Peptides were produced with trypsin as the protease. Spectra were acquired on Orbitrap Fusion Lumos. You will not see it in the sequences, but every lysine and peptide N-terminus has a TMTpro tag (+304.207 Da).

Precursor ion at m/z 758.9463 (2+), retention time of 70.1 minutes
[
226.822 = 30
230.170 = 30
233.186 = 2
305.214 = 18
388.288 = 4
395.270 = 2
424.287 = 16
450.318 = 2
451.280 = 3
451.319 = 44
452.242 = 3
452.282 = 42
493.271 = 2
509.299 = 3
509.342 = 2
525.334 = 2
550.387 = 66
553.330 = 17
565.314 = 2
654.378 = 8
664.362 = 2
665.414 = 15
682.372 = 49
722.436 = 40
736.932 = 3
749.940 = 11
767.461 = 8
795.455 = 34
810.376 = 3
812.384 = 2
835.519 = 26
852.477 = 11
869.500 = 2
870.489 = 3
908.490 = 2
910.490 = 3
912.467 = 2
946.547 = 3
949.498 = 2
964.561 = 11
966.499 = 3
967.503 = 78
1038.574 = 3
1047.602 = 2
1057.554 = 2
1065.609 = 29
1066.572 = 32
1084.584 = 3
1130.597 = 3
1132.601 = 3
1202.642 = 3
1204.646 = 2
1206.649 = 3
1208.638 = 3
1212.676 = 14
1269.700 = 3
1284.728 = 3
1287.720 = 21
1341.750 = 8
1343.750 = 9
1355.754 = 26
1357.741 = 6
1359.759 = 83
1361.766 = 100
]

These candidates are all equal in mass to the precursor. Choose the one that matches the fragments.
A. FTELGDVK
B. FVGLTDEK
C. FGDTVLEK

Answer: A, FTELGDVK. Ion matches (b and y): 14 for A, 4 for B and 5 for C.

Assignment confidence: very strong, 99%
Interpreted peaks:
mz,ion
451.319,y1+
550.387,y2+
665.414,y3+
722.436,y4+
835.519,y5+
964.561,y6+
1065.609,y7+
452.282,b1+
553.330,b2+
682.372,b3+
795.455,b4+
852.477,b5+
967.503,b6+
1066.572,b7+
946.547,y6-H2O+
1047.602,y7-H2O+
664.362,b3-H2O+
949.498,b6-H2O+
424.287,a1+
525.334,a2+
654.378,a3+
767.461,a4+
1038.574,a7+
749.940,precursor-H2O++
305.214,intact tag